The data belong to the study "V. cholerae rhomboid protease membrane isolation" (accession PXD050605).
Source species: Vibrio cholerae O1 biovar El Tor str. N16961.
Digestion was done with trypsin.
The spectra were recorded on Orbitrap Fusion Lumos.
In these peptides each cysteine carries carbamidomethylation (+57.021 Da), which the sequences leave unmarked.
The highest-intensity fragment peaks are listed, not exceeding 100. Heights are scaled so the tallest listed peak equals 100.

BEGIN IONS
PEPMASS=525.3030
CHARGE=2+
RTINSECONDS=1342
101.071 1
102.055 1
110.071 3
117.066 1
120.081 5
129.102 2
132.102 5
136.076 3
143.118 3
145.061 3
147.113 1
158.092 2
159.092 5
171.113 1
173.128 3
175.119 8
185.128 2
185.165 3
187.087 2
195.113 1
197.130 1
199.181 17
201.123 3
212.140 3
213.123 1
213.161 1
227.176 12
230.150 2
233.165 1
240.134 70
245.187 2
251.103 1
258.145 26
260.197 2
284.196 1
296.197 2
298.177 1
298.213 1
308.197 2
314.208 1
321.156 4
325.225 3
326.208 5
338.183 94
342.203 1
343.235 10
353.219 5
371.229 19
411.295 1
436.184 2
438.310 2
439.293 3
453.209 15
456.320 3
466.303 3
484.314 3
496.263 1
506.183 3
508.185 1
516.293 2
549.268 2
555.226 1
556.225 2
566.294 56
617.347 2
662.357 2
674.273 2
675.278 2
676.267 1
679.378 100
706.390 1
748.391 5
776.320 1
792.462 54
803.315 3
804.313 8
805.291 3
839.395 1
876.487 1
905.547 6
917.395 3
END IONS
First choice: GSLLILDYR (very strong, 99%)
Modified residues: none
Calculated monoisotopic mass: 1048.5917 Da
Mass error: -0.2 ppm
Species: Vibrio cholerae
Measured neutral mass: 1048.591 Da
Order not shown by the fragments: G1-S2
Fragment matches: a2 = 117.07; Imm-Y = 136.08; b2 = 145.06; y1-NH3 = 158.09; int SL-CO = 173.13; y1 = 175.12; int LL-CO = 199.18; int SL = 201.12; int LL = 227.18; a3 = 230.15; b3-H2O = 240.13; b3 = 258.15; int SLL-H2O = 296.20; int SLL = 314.21; y2-NH3 = 321.16; y2 = 338.18; int ILD = 342.20; a4 = 343.24; b4-H2O = 353.22; b4 = 371.23; y3-NH3 = 436.18; y3 = 453.21; a5 = 456.32; b5-H2O = 466.30; b5 = 484.31; prec-H2O^2 = 516.29; y4-NH3 = 549.27; y4 = 566.29; y5-NH3 = 662.36; y5 = 679.38; y6 = 792.46; y7 = 905.55